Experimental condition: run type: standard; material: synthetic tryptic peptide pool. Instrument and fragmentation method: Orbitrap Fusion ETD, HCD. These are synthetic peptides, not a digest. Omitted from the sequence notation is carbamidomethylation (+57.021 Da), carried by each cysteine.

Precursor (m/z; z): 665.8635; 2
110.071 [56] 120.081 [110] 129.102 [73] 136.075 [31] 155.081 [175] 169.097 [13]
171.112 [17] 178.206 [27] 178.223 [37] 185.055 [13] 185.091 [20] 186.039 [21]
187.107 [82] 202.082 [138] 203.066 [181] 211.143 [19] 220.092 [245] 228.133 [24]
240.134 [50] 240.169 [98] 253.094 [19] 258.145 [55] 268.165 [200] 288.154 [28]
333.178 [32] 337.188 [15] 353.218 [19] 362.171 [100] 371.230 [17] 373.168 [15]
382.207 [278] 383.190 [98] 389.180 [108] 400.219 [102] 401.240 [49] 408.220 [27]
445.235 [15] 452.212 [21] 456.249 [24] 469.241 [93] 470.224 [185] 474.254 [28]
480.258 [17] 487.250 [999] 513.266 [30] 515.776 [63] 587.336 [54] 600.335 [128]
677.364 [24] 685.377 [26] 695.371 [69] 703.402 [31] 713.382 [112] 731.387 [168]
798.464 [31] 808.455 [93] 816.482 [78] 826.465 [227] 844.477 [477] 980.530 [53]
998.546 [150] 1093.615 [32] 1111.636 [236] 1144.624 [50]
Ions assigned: PG internal 155.08; SV-H2O internal 169.10; GI internal 171.11; SV internal 187.11; y2-H2O 202.08; y2-NH3 203.07; IP internal 211.14; y2 220.09; IN internal 228.13; b2-H2O 240.13; b2 258.15; IPG internal 268.17; SSI internal 288.15; y3 333.18; y4-NH3 373.17; PGIN internal 382.21; SSII internal 401.24; y5-H2O 469.24; y5-NH3 470.22; y5 487.25; b5-H2O 513.27; y6 600.34; a7 703.40; b7-H2O 713.38; b7 731.39; a8 816.48; b8-H2O 826.47; b8 844.48; b10 998.55; b11-H2O 1093.62; b11 1111.64
Match: EKSVSSIIPGINS - 0.90
Elemental formula: C57H99N15O21 | Error: -1.2 ppm | Bonds covered: 5 of 12 | Peptide ends: one end was not made by the enzyme | Stretches of unproven order: E1-K2, S3-I7, P9-G10, N12-S13